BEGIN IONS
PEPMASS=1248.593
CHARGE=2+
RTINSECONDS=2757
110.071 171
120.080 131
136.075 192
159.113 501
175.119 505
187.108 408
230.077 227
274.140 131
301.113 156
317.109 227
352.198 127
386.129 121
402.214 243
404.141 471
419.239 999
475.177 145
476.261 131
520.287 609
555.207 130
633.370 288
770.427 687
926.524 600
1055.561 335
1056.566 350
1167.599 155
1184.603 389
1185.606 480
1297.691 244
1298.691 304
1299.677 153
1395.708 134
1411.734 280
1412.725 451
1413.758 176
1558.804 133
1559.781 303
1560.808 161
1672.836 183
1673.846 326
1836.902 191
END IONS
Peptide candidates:
* SVSSNDAYNFNLEEGVHLTPFR - 0.99
Modified residues: none; Theoretical neutral mass: 2495.1717 Da; Share of listed intensity explained: 81%; Precursor neutral mass: 2495.171 Da; Residues the ladder does not order: S1-V2, S4-Y8, G15-V16, P20-F21
Annotated peaks: 175.119 y1; 419.239 y3; 520.287 y4; 633.370 y5; 770.427 y6; 926.524 y8; 1055.561 y9; 1184.603 y10; 1297.691 y11; 1411.734 y12; 1558.804 y13; 1672.836 y14; 187.108 b2; 274.140 b3; 402.214 y3-NH3; 159.113 a2; 230.077 int ND; 301.113 int NDA; 317.109 int SND; 352.198 int HLT; 404.141 int SSND; 110.071 immonium H; 120.080 immonium F; 136.075 immonium Y; 1056.566 y9 isotope; 1185.606 y10 isotope; 1298.691 y11 isotope; 1673.846 y14 isotope

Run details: Recorded for this sample: run type: standard. Fragmentation was carried out by HCD. No biological sample was used; the peptides were synthesised.